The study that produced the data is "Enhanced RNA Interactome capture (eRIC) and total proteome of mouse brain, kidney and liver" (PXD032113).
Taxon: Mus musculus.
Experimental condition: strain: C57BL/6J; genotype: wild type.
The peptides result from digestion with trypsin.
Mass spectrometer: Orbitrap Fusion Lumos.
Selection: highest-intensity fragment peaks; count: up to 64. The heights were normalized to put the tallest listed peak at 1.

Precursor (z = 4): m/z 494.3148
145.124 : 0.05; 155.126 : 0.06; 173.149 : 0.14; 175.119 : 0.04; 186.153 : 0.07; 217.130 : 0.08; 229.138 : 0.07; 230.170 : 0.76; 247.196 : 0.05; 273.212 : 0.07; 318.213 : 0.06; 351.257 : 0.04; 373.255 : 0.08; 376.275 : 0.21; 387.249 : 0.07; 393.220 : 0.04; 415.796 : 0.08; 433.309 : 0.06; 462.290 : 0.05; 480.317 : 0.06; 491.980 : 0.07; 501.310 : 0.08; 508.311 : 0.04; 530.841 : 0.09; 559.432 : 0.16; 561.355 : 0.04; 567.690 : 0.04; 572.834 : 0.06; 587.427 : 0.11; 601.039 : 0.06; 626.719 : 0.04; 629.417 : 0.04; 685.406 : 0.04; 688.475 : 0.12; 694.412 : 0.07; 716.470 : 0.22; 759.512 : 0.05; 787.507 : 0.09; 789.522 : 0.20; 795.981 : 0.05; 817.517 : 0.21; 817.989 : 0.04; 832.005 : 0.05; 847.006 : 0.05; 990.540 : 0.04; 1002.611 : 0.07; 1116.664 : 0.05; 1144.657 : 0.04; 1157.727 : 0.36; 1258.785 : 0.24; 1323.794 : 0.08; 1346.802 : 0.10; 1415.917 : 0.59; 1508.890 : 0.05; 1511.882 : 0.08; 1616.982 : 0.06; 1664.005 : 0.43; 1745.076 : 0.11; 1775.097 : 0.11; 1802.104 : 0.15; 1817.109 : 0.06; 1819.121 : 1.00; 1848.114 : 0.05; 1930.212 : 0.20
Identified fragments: 230.170: whole tag | 376.275: y1 | 415.796: y3^2 | 480.317: y4^2 | 501.310: b7^3 | 508.311: b5^2 | 530.841: y5^2 | 559.432: a1 | 572.834: b6^2 | 587.427: b1 | 685.406: y8-H2O^2 | 688.475: a2 | 694.412: y8^2 | 716.470: b2 | 789.522: a3 | 817.517: b3 | 1116.664: a6 | 1144.657: b6 | 1157.727: y6 | 1258.785: y7
Best match: (+229.16)-K(+229.16)ETPTEK(+229.16)PK(+229.16) (very strong)
Modified residues: a TMT 6/10/11-plex tag on the N-terminus, a TMT 6/10/11-plex tag on K1, a TMT 6/10/11-plex tag on K7 and a TMT 6/10/11-plex tag on K9
Molecular formula: C78[13C]16H160N16[15N]4O24
Monoisotopic mass: 1973.2333 Da
Precursor error: -1.6 ppm
Matched intensity: 40%
Source protein: Neurofilament heavy polypeptide (Nefh, P19246)
Order not fixed by the main ion series: none